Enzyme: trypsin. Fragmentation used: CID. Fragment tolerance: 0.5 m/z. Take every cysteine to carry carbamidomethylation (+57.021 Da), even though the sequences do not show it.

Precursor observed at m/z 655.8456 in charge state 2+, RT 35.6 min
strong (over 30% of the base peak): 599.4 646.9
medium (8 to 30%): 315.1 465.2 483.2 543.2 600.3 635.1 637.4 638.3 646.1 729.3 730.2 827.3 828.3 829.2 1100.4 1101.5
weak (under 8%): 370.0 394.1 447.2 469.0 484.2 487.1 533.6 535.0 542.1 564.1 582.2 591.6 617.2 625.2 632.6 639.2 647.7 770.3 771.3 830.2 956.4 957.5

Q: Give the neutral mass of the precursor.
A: From (m/z − 1.00728) × 2 we get 1309.677 Da.

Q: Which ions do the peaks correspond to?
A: {"315.1": "y3 +PAK", "543.2": "y6 +GGN", "729.3": "y7 +W", "828.3": "y8 +V", "956.4": "y9 +Q", "1100.4": "y11 +SG", "599.4": "y12^2 +P", "483.2": "b5", "582.2": "b6 +V", "465.2": "b5-H2O", "564.1": "b6-H2O", "646.9": "precursor-H2O^2", "484.2": "b5 13C", "829.2": "y8 13C", "957.5": "y9 13C", "1101.5": "y11 13C"}

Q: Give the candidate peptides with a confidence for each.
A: IPSGQVWGGNPAK
Match probability: 0.99

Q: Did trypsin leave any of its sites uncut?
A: Missed sites: 0.

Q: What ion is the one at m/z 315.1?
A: That peak, m/z 315.1, is y3: the last 3 residues (PAK), charge 1+.